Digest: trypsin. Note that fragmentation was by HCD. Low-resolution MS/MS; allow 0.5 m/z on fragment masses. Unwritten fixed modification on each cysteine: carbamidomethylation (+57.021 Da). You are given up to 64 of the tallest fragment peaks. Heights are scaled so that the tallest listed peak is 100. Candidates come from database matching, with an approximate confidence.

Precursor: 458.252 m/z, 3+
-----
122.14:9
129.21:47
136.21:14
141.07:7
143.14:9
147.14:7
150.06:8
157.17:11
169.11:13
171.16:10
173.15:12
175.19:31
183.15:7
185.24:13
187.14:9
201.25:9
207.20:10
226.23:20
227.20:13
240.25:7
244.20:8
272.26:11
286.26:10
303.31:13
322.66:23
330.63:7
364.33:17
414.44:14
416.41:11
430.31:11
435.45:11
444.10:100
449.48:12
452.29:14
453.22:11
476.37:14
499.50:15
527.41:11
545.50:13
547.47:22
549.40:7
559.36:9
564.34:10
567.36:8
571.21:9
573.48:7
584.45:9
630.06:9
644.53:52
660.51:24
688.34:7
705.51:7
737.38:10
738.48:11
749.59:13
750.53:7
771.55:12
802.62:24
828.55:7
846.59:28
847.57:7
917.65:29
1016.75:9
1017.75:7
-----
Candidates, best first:
1. KVEGLGEDEIKR	99%
Elemental formula: C58H101N17O21; Calculated monoisotopic mass: 1371.7358 Da; Share of listed intensity explained: 23%; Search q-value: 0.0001; Source protein: Ribosome-recycling factor (frr, Q9RU82); Residues: 143-154; Protein's organism: Deinococcus radiodurans; Observed mass: 1371.734 Da
Ions assigned: 175.19 -> y1+, 303.31 -> y2+, 414.44 -> b4+, 416.41 -> y3+, 499.50 -> a5+, 527.41 -> b5+, 545.50 -> y4+, 573.48 -> y10++, 584.45 -> b6+, 660.51 -> y5+, 771.55 -> y6-H2O+, 828.55 -> b8+, 846.59 -> y7+, 847.57 -> y7+ iso1, 1016.75 -> y9+, 1017.75 -> y9+ iso1